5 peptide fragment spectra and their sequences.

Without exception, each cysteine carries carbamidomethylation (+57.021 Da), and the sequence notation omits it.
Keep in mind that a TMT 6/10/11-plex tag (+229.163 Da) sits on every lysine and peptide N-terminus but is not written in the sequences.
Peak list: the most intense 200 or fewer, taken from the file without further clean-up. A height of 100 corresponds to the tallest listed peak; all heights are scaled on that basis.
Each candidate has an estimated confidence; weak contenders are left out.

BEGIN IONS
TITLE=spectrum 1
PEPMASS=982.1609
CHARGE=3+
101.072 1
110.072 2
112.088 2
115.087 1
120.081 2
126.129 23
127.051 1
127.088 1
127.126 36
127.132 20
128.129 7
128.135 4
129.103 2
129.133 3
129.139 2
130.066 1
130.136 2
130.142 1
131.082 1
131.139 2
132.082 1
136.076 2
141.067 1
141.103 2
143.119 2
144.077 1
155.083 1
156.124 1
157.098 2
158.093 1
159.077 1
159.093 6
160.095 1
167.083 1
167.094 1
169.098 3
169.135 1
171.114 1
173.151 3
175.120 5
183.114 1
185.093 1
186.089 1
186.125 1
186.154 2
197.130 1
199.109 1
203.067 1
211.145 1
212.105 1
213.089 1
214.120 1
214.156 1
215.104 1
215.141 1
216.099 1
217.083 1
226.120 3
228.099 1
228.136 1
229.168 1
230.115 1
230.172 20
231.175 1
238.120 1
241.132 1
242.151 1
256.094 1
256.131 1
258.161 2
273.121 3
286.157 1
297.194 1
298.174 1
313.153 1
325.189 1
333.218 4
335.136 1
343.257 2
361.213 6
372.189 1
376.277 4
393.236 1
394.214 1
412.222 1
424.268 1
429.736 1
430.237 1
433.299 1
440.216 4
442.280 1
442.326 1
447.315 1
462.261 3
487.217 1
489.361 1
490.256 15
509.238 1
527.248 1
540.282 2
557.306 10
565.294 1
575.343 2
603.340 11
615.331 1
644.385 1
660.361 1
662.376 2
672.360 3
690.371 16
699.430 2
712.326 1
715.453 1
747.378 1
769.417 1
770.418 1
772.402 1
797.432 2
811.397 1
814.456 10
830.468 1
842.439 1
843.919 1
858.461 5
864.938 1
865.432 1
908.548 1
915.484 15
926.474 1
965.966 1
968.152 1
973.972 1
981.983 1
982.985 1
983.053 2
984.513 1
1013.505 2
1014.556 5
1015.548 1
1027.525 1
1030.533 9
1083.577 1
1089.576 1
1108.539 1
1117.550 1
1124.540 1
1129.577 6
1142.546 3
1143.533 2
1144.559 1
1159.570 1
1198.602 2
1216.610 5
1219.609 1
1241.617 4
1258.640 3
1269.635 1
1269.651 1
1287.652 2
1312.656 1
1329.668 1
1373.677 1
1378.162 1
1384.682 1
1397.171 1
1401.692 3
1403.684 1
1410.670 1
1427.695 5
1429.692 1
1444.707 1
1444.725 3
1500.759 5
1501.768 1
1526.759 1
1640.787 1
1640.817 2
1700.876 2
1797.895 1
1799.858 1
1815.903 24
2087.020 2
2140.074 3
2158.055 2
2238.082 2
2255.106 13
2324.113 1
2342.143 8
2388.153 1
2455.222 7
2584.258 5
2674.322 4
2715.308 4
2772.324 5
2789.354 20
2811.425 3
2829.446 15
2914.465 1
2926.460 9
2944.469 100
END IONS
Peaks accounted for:
ion	m/z
y5	557.306
y7	814.456
y9	1030.533
y10	1159.570
y11	1258.640
y12	1444.725
y13++	772.402
y15++	864.938
y16	1815.903
y17++	965.966
y19	2087.020
y20	2158.055
y21	2255.106
y22	2342.143
y23	2455.222
y24	2584.258
b1	361.213
b2	490.256
b3	603.340
b4	690.371
b6	858.461
b7	915.484
b8	1014.556
b9	1129.577
b10	1216.610
b11	1287.652
b12	1401.692
b13	1500.759
b20	2388.153
b24	2811.425
y2-NH3	273.121
y5-NH3	540.282
y7-NH3	797.432
y8-NH3	926.474
y9-NH3	1013.505
y10-NH3	1142.546
y11-NH3	1241.617
y12-NH3	1427.695
y13-NH3	1526.759
y14-NH3	1640.817
y16-H2O	1797.895
y21-NH3	2238.082
y22-H2O	2324.113
y23-NH3++	1219.609
b4-H2O	672.360
b5-H2O	769.417
b10-H2O	1198.602
b11-H2O	1269.635
a1	333.218
a2	462.261
a3	575.343
a4	662.376
a6	830.468
precursor	2944.469
internal PG-CO	127.088
internal GV-CO	129.103
internal SA-CO	131.082
internal SA-H2O	141.067
internal PA-CO	141.103
internal GL-CO	143.119
internal PG	155.083
internal GV	157.098
internal AN-CO	158.093
internal SA	159.077
internal SP-H2O	167.083
internal PA	169.098
internal GL	171.114
internal SP	185.093
internal AN	186.089
internal NV-CO	186.125
internal DS	203.067
internal NV	214.120
internal VD	215.104
internal ES	217.083
internal PAG	226.120
internal AGV	228.136
internal SPA-H2O	238.120
internal SPA	256.131
internal VW-CO	258.161
internal VW	286.157
internal SPAG	313.153
internal PAGV	325.189
internal SANV	372.189
internal RPGL	424.268
internal PAGVD	440.216
internal PAGVDS	527.248
immonium R-NH3	112.088
immonium W	159.093
tag ion	230.172
reporter ion	126.129
reporter ion	127.126
reporter ion	127.132
reporter ion	128.129
reporter ion	128.135
reporter ion	129.133
reporter ion	129.139
reporter ion	130.136
reporter ion	130.142
reporter ion	131.139
immonium W M+1	160.095
tag ion M+1	231.175
b5-H2O M+1	770.418
y15++ M+1	865.432
b13 M+1	1501.768
Likeliest peptide: MELSPAGVDSANVWVESETRPGLRD, probability 99%

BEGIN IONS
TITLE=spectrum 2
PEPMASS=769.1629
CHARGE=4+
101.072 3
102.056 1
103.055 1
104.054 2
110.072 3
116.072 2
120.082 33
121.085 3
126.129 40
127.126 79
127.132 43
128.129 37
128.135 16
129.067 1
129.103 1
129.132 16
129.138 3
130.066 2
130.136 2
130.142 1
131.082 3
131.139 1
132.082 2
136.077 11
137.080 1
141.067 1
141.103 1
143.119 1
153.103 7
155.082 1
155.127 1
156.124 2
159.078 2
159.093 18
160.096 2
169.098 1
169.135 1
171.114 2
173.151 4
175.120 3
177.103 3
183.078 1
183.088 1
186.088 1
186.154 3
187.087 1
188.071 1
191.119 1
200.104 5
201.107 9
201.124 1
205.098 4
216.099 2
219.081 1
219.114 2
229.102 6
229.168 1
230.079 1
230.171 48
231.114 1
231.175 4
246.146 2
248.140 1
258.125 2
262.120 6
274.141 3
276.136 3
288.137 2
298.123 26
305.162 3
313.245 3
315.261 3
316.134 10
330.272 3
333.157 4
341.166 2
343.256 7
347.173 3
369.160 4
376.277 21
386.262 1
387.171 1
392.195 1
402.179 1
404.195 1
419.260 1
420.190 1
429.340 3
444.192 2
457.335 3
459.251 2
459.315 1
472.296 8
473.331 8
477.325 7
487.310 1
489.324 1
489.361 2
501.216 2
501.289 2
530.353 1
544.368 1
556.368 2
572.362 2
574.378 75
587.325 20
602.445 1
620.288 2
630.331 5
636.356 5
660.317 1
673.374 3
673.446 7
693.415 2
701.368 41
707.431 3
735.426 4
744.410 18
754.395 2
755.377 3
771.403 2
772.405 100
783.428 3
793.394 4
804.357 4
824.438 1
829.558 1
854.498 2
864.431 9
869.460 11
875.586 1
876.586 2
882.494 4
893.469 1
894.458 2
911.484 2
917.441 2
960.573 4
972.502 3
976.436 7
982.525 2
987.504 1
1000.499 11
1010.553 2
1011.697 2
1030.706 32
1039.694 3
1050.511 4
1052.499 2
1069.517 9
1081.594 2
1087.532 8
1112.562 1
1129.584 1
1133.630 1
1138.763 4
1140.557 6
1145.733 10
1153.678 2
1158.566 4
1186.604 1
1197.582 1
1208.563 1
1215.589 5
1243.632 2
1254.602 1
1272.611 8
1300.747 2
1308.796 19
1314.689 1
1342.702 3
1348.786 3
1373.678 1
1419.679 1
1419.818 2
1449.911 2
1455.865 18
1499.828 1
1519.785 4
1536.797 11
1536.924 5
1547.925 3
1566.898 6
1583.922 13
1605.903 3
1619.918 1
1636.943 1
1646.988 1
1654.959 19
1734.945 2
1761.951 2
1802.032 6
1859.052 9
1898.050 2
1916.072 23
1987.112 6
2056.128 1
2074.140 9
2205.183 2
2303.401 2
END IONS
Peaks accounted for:
ion	m/z
y1	376.277
y2	477.325
y3	574.378
y4	673.446
y5	1030.706
y6	1145.733
y7	1308.796
y8	1455.865
y9	1583.922
y10	1654.959
y11	1802.032
y12	1859.052
y13	1916.072
y14	1987.112
y15	2074.140
y16	2205.183
b1	343.256
b2	472.296
b3	587.325
b4	701.368
b5	772.405
b6	869.460
b7	1000.499
b8	1087.532
b9	1158.566
b10	1215.589
b11	1272.611
b12	1419.679
y2-H2O	459.315
y3-H2O	556.368
y9-NH3	1566.898
y10-H2O	1636.943
y13-H2O	1898.050
y15-H2O	2056.128
b5-H2O	754.395
b5-NH3	755.377
b8-H2O	1069.517
b9-H2O	1140.557
b10-H2O	1197.582
b11-H2O	1254.602
a1	315.261
a4	673.374
a5	744.410
a7	972.502
internal AG	129.067
internal SA-CO	131.082
internal SA-H2O	141.067
internal AP-CO	141.103
internal SA	159.078
internal AP	169.098
internal GF-CO	177.103
internal NA	186.088
internal FA-CO	191.119
internal AQ	200.104
internal PM-CO	201.107
internal GF	205.098
internal SAG	216.099
internal MS	219.081
internal FA	219.114
internal PM	229.102
internal DN	230.079
internal QF-CO	248.140
internal GGF	262.120
internal QF	276.136
internal PMS-H2O	298.123
internal PMS	316.134
internal AGGF	333.157
internal FAQ	347.173
internal APMS	387.171
internal GFAQ	404.195
internal KV-CO	429.340
internal PMSAG	444.192
internal KV	457.335
internal PMSAGG	501.216
internal DKV	572.362
internal YDK	636.356
internal YDKV	735.426
internal FYDK	783.428
immonium Q	101.072
immonium E	102.056
immonium M	104.054
immonium F	120.082
immonium Y	136.077
tag ion	230.171
reporter ion	126.129
reporter ion	127.126
reporter ion	127.132
reporter ion	128.129
reporter ion	128.135
reporter ion	129.132
reporter ion	129.138
reporter ion	130.136
reporter ion	130.142
reporter ion	131.139
immonium F M+1	121.085
immonium Y M+1	137.080
tag ion M+1	231.175
Likeliest peptide: LEDNAPMSAGGFAQFYDKVPTK, probability 99%

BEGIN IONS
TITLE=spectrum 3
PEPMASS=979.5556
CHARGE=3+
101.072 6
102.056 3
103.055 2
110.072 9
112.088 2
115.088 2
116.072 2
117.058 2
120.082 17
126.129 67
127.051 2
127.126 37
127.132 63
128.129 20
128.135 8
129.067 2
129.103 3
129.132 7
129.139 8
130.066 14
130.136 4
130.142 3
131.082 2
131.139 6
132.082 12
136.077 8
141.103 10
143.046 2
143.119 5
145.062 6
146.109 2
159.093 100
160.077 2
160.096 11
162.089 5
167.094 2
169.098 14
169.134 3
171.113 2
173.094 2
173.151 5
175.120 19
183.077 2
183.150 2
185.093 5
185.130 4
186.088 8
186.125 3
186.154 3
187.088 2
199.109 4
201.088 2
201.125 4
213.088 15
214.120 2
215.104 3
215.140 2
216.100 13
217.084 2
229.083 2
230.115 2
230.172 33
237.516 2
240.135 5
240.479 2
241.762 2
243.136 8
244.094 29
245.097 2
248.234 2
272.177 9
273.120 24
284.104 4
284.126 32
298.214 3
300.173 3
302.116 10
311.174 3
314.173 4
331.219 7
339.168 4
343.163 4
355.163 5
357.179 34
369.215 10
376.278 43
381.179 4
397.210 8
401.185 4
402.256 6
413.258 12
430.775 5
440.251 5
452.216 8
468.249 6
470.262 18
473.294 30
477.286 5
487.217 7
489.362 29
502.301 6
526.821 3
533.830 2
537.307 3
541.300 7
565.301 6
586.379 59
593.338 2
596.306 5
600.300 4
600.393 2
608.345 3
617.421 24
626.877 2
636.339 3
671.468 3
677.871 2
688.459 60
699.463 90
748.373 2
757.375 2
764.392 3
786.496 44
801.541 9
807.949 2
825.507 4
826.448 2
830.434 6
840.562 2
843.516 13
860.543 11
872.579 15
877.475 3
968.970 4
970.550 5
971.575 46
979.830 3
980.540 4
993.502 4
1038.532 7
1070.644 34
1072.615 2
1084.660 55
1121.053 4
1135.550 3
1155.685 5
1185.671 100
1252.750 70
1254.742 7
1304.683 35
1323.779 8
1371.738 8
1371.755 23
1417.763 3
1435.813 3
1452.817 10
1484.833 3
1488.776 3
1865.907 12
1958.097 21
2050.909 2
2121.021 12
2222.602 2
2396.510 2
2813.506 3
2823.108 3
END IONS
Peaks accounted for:
ion	m/z
y1	376.278
y2	489.362
y3	617.421
y4	688.459
y5	801.541
y6	872.579
y8	1084.660
y10	1252.750
y10++	626.877
y11	1323.779
b1	331.219
b2	402.256
b3	473.294
b4	586.379
b5	699.463
b6	786.496
b7	843.516
b8	971.575
b9	1070.644
b10	1185.671
b11	1371.755
b12	1484.833
y3-NH3	600.393
y8-H2O++	533.830
y12-NH3	1435.813
b7-H2O	825.507
a5	671.468
internal SG-H2O	127.051
internal AP-CO	141.103
internal SG	145.062
internal AP	169.098
internal EA-CO	173.094
internal EA-H2O	183.077
internal PD-CO	185.093
internal AL	185.130
internal GQ	186.088
internal EA	201.088
internal LS	201.125
internal PD	213.088
internal VD	215.104
internal IE-CO	215.140
internal APA	240.135
internal IE	243.136
internal WI-CO	272.177
internal SGQ	273.120
internal APD	284.126
internal ALL	298.214
internal WI	300.173
internal DW	302.116
internal IEA	314.173
internal QVD	343.163
internal APDA	355.163
internal PAPD	381.179
internal PDAI	397.210
internal VDW	401.185
internal PAPDA	452.216
internal PDAIA	468.249
internal PAPDAI	565.301
internal PDAIAQ	596.306
immonium Q	101.072
immonium E	102.056
immonium W	159.093
tag ion	230.172
reporter ion	126.129
reporter ion	127.126
reporter ion	127.132
reporter ion	128.129
reporter ion	128.135
reporter ion	129.132
reporter ion	129.139
reporter ion	130.136
reporter ion	130.142
reporter ion	131.139
immonium W M+1	160.096
Likeliest peptide: TAALLSGQVDWIEAPAPDAIAQIK, probability 99%

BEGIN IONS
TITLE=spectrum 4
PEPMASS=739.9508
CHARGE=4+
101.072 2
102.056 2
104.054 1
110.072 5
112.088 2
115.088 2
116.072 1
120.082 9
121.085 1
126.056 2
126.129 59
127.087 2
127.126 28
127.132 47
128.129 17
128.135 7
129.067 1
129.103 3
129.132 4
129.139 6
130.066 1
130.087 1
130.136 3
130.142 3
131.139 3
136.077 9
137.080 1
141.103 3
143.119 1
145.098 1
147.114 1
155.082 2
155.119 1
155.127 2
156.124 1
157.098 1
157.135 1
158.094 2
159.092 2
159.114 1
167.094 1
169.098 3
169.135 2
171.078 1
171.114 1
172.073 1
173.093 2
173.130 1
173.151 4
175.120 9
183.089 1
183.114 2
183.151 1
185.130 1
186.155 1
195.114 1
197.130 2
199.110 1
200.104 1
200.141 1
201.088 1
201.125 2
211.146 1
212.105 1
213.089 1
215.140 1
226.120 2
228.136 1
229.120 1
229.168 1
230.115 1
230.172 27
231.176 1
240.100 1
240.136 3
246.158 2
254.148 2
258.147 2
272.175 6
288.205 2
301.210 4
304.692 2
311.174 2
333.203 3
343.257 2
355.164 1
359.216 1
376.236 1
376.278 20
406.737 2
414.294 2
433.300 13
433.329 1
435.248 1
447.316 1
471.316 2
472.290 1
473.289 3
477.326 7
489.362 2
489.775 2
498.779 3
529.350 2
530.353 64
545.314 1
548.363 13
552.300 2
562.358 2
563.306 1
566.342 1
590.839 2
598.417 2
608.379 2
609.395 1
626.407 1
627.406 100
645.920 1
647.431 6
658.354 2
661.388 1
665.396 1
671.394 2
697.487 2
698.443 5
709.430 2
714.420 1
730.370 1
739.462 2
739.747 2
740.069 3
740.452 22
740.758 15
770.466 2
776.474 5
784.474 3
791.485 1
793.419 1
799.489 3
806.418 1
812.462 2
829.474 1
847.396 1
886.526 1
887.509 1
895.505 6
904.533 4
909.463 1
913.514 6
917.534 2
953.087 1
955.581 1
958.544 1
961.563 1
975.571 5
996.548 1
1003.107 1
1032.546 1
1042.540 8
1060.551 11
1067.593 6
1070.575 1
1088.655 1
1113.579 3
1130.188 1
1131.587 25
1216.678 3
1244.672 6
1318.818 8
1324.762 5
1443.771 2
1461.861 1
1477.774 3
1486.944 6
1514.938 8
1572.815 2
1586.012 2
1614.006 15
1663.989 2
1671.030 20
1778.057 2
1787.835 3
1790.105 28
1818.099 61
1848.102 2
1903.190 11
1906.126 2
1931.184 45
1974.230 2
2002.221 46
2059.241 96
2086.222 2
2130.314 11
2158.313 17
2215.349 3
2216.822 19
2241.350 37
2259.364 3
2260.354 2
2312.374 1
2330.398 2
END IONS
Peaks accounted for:
ion	m/z
y1	376.278
y2	433.300
y3	530.353
y4	627.406
y5	698.443
y6	799.489
y8	955.581
b1	359.216
b4	961.563
b5	1318.818
b7	1514.938
b8	1614.006
b9	1671.030
b10	1818.099
b11	1931.184
b12	2002.221
b13	2059.241
b14	2158.313
b15	2259.364
b15++	1130.188
b16	2330.398
y4-H2O	609.395
b15-H2O	2241.350
b16-H2O	2312.374
a7	1486.944
a8	1586.012
a10	1790.105
a11	1903.190
a12	1974.230
a14	2130.314
internal AG-CO	101.072
internal PG-CO	127.087
internal AG	129.067
internal VG-CO	129.103
internal AP-CO	141.103
internal TA-CO	145.098
internal PG	155.082
internal VG	157.098
internal IA-CO	157.135
internal AP	169.098
internal PV-CO	169.135
internal TA	173.093
internal VT-CO	173.130
internal VT-H2O	183.114
internal IA	185.130
internal PP	195.114
internal PV	197.130
internal VT	201.125
internal AGV	228.136
internal GVT-H2O	240.136
internal GVT	258.147
immonium E	102.056
immonium M	104.054
immonium F	120.082
tag ion	230.172
reporter ion	126.129
reporter ion	127.126
reporter ion	127.132
reporter ion	128.129
reporter ion	128.135
reporter ion	129.132
reporter ion	129.139
reporter ion	130.136
reporter ion	130.142
reporter ion	131.139
immonium F M+1	121.085
tag ion M+1	231.176
b15 M+1	2260.354
Likeliest peptide: ENMKKPVVGFIAGVTAPPGK, probability 99%

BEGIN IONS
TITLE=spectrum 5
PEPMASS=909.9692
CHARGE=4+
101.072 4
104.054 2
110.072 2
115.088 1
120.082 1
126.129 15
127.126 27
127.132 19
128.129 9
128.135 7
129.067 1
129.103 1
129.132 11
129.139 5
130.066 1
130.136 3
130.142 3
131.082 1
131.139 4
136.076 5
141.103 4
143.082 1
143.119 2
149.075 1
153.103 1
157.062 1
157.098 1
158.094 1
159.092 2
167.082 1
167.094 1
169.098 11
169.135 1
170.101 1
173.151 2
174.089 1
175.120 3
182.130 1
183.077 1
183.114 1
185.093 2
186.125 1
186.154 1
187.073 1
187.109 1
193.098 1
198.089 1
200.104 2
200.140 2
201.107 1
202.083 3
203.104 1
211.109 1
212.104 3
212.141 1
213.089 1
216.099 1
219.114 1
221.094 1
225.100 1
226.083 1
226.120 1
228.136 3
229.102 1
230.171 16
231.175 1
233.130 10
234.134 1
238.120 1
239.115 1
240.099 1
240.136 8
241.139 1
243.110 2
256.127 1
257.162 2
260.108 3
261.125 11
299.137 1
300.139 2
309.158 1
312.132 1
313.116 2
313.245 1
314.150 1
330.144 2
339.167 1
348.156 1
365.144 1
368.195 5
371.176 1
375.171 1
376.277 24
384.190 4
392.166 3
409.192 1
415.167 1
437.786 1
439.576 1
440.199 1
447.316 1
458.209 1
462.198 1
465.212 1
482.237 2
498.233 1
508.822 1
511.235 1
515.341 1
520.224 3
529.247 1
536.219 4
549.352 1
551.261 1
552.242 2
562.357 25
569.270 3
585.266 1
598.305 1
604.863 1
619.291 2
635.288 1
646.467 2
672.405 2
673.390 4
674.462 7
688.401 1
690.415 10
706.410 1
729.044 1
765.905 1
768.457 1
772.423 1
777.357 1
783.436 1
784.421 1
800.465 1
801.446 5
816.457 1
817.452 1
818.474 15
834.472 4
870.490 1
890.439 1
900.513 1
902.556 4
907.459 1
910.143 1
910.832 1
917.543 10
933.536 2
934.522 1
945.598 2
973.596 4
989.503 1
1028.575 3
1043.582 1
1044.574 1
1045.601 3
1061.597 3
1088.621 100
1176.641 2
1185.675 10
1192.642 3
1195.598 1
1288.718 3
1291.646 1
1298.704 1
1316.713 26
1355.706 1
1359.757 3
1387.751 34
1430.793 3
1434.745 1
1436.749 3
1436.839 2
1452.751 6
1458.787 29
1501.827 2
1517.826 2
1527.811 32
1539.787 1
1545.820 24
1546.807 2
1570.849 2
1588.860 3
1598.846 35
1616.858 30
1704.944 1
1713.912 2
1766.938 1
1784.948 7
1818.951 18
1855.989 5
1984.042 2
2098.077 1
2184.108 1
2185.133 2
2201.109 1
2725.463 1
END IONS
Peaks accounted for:
ion	m/z
y1	376.277
y2	562.357
y3	690.415
y4	818.474
y5	917.543
y6	1045.601
y7	1192.642
y8	1355.706
y9	1452.751
y10	1539.787
b2	674.462
b4	902.556
b5	973.596
b6	1088.621
b7	1185.675
b8	1316.713
b9	1387.751
b10	1458.787
b11	1545.820
b12	1616.858
b13	1713.912
b14	1784.948
b15	1855.989
b16	1984.042
b17	2098.077
b18	2185.133
y3-H2O	672.405
y3-NH3	673.390
y4-H2O	800.465
y4-NH3	801.446
y5-NH3	900.513
y6-NH3	1028.575
b8-H2O	1298.704
b11-H2O	1527.811
b12-H2O	1598.846
b14-H2O	1766.938
a2	646.467
a5	945.598
a8	1288.718
a9	1359.757
a10	1430.793
a11	1517.826
a12	1588.860
internal AA-CO	115.088
internal AP-CO	141.103
internal AA	143.082
internal SP-CO	157.098
internal SP-H2O	167.082
internal AP	169.098
internal NS-CO	174.089
internal SP	185.093
internal AD	187.073
internal AQ	200.104
internal QV-CO	200.140
internal PM-CO	201.107
internal NS	202.083
internal DP	213.089
internal QV	228.136
internal PM	229.102
internal PY-CO	233.130
internal APA	240.136
internal QN	243.110
internal PY	261.125
internal NSP	299.137
internal PMA	300.139
internal QNS-H2O	312.132
internal AQN	314.150
internal QNS	330.144
internal SPY	348.156
internal PAAQ	368.195
internal PMAA	371.176
internal M[Oxidation]QV	375.171
internal PMAD	415.167
internal PMAAS	458.209
internal NSPY	462.198
internal PAAQN	482.237
internal PMAASA	529.247
internal PYM[Oxidation]Q	536.219
internal PAAQNS	569.270
internal PYM[Oxidation]QV	635.288
immonium Q	101.072
immonium M	104.054
immonium Y	136.076
immonium W	159.092
tag ion	230.171
reporter ion	126.129
reporter ion	127.126
reporter ion	127.132
reporter ion	128.129
reporter ion	128.135
reporter ion	129.132
reporter ion	129.139
reporter ion	130.136
reporter ion	130.142
reporter ion	131.139
internal AP M+1	170.101
tag ion M+1	231.175
internal PY-CO M+1	234.134
internal APA M+1	241.139
Likeliest peptide: SKPMADPMAASAPAAQNSPYM[Oxidation]QVQQWK, probability 98%

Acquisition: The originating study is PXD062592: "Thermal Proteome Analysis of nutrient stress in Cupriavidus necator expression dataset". Species sampled: Cupriavidus necator H16. Cleavage enzyme: trypsin. Data were collected on Q Exactive. The software merged each recognised isotope cluster into one peak at charge 1.